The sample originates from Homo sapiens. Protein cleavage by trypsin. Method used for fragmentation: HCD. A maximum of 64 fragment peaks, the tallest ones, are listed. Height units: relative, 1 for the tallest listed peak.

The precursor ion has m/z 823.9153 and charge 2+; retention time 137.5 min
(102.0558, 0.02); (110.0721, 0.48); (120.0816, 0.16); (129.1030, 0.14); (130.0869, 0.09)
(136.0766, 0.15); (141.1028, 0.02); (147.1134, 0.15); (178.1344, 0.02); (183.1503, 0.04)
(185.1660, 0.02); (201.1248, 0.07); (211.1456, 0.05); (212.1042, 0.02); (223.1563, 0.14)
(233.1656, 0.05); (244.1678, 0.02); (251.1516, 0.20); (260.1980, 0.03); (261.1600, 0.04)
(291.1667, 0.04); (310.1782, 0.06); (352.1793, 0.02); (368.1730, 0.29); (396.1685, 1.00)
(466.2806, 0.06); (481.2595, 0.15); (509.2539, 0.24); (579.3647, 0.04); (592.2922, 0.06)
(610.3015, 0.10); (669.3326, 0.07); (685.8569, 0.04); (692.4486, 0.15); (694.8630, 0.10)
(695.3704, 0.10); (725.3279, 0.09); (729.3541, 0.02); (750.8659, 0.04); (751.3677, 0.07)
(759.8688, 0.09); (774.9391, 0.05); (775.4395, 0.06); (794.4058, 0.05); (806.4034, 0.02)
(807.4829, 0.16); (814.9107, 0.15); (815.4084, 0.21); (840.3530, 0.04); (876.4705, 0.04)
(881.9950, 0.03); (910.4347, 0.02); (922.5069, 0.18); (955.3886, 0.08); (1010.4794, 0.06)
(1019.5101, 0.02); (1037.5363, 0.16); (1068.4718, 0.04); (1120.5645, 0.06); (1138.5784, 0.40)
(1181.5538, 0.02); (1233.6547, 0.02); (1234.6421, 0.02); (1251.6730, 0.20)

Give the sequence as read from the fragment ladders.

The neutral mass calculated from the precursor m/z 823.9153 and charge 2+ is 1645.816 Da.

y ladder, starting at 19.018 for water plus a proton, read from the C-terminus:
y1 147.1134: +128.0956 = K
y2 310.1782: +163.0648 = Y
y3 466.2806: +156.1024 = R
y4 579.3647: +113.0841 = L/I
y5 692.4486: +113.0839 = L/I
y6 807.4829: +115.0343 = D
y7 922.5069: +115.0240 = D
y8 1037.5363: +115.0294 = D
y9 1138.5784: +101.0421 = T
y10 1251.6730: +113.0946 = L/I
Going from the last y ion to the whole peptide (MH+): 395.15 = an unread stretch

Starting from a proton (1.007), the b series reads from the N-terminus:
b ion 396.1685: +395.1612 = an unread stretch
b ion 509.2539: +113.0854 = L/I
b ion 610.3015: +101.0476 = T
b ion 725.3279: +115.0264 = D
b ion 840.3530: +115.0251 = D
b ion 955.3886: +115.0356 = D
b ion 1068.4718: +113.0832 = L/I
b ion 1181.5538: +113.0820 = L/I
From the last b ion to the whole peptide (MH+, less water): 447.26 = an unread stretch

Combined: {395.1612}LTDDDLLRYK. These steps give only the mass of each gap. Leu and Ile weigh the same, so both are written L.

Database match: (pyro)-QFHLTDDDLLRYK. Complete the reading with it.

(pyro)-QFH weighs 395.159, for the gap of 395.1612.
Whole peptide: calculated 1645.810 Da, measured 1645.816.

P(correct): 0.99
Assignments: 110.0721: imm H; 120.0816: imm F; 129.1030: y(1)-H2O; 130.0869: y(1)-NH3; 136.0766: imm Y; 147.1134: y(1); 223.1563: int HL-CO; 251.1516: int HL; 310.1782: y(2); 368.1730: a(3); 396.1685: b(3); 466.2806: y(3); 481.2595: a(4); 509.2539: b(4); 579.3647: y(4); 592.2922: b(5)-H2O; 610.3015: b(5); 669.3326: b(11)^2; 685.8569: y(11)-H2O^2; 692.4486: y(5); 694.8630: y(11)^2; 695.3704: y(11)^2+i; 725.3279: b(6); 750.8659: b(12)^2; 751.3677: b(12)^2+i; 807.4829: y(6); 814.9107: p-H2O^2; 815.4084: p-NH3^2; 840.3530: b(7); 922.5069: y(7); 955.3886: b(8); 1019.5101: y(8)-H2O; 1037.5363: y(8); 1068.4718: b(9); 1120.5645: y(9)-H2O; 1138.5784: y(9); 1181.5538: b(10); 1233.6547: y(10)-H2O; 1234.6421: y(10)-NH3; 1251.6730: y(10)